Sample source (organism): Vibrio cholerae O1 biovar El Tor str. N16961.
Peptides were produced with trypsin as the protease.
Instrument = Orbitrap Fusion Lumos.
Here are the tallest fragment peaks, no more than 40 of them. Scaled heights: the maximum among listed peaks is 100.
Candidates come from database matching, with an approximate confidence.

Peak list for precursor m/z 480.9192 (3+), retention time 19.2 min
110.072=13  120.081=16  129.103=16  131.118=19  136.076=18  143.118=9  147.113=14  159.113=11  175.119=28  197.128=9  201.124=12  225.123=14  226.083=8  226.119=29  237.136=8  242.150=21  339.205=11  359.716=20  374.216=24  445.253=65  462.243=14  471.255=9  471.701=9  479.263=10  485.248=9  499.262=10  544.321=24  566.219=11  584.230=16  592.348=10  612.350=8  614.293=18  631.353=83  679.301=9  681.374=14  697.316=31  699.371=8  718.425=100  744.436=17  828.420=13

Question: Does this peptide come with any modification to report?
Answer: No modifications to list.

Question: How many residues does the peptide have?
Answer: It contains 13 residues.

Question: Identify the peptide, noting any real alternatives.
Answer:
1. ENDPQLLSVAAQR - near certain

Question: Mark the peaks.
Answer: {"631.35": "y6", "445.25": "y4", "697.32": "b6", "175.12": "y1", "544.32": "y5", "374.22": "y3", "242.15": "int VAA", "744.44": "y7", "584.23": "b5", "339.21": "int PQL", "566.22": "b5-18", "679.30": "b6-18", "226.08": "b2-18"}

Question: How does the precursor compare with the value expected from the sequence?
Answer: Theoretical m/z = 480.9196, thus error = -0.8 ppm.

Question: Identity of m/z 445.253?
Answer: The identity of the m/z 445.253 peak is y4: the last 4 residues (AAQR), charge 1+.